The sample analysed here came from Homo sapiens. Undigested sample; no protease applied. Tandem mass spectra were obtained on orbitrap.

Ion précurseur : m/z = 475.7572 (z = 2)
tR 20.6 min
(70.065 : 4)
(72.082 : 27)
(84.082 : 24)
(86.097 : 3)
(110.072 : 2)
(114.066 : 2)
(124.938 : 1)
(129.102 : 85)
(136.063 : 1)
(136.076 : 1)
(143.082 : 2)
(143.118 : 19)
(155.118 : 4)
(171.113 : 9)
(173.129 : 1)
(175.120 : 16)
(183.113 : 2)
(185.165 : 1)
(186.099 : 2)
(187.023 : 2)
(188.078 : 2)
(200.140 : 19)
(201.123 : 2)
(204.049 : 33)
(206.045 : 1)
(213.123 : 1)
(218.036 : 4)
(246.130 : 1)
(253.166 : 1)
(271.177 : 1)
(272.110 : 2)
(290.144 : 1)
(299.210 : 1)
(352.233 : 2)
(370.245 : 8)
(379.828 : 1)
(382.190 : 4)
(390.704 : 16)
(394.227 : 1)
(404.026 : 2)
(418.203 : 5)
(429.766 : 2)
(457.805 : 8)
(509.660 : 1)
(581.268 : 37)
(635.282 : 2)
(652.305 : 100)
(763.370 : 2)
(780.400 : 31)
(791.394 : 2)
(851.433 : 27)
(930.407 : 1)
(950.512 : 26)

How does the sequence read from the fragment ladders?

For the precursor at m/z 475.7572 in charge state 2+, the neutral mass is 949.500 Da.

y ladder from the C-terminus, baseline water + proton = 19.018:
y1 175.120: +156.102 = R
y2 290.144: +115.024 = D
y3 418.203: +128.059 = Q
y4 581.268: +163.065 = Y
y5 652.305: +71.037 = A
y6 780.400: +128.095 = K
y7 851.433: +71.033 = A
Remaining mass between the last y ion and MH+: 99.07 = V

b ions, from the N-terminus, starting at a proton (1.007):
b2 171.113: +170.106 = possibly A + V, or G + L/I
b3 299.210: +128.097 = K
b4 370.245: +71.035 = A

With a calculated mass of 949.498 Da, VAKAYQDR is the matched peptide.

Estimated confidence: 99%
Assigned peaks:
* 175.120 = y1
* 290.144 = y2
* 418.203 = y3
* 581.268 = y4
* 652.305 = y5
* 780.400 = y6
* 390.704 = y6++
* 851.433 = y7
* 171.113 = b2
* 299.210 = b3
* 370.245 = b4
* 635.282 = y5-NH3
* 763.370 = y6-NH3
* 382.190 = y6-NH3++
* 352.233 = b4-H2O
* 143.118 = a2
* 950.512 = p
* 200.140 = int AK
* 271.177 = int AKA
* 72.082 = imm V
* 84.082 = imm K-NH3
* 136.076 = imm Y